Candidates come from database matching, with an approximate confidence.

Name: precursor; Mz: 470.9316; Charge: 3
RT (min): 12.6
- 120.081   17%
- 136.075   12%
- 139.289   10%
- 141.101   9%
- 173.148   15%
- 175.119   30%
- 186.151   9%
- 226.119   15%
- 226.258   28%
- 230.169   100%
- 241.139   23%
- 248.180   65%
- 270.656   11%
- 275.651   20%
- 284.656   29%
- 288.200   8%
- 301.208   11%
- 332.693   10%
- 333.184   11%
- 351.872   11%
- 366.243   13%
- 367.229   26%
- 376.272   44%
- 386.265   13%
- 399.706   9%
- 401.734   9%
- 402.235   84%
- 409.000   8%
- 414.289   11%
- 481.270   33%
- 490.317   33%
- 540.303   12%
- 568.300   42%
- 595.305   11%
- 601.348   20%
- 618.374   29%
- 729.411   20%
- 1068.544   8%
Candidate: [TMT6plex]-HNSPQQNK[TMT6plex]
Est. probability: 99%
Molecular formula: C54[13C]8H101N17[15N]2O18
Calculated monoisotopic mass: 1409.7781 Da
Bonds covered: 7 of 7
Source protein: Unconventional myosin-Vc (MYO5C, Q9NQX4)
Protein's organism: Homo sapiens
Order not shown by the fragments: none
Ions assigned: whole tag (230.169), b2++ (241.139), b3-H2O++ (275.651), b3++ (284.656), b4++ (333.184), b1 (367.229), y1 (376.272), b2 (481.270), y2 (490.317), a3 (540.303), b3 (568.300), y3-NH3 (601.348), y3 (618.374), y4-NH3 (729.411)

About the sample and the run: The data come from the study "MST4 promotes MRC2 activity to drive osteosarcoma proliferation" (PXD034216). Species sampled: Homo sapiens. Sample conditions: strain: SaOS-2; material: osteosarcoma cells; tmt mix: MST4 overexpression and empty vector control, three replicates each. Peptides were generated by digestion with trypsin. Run on Orbitrap Fusion, fragmented with HCD.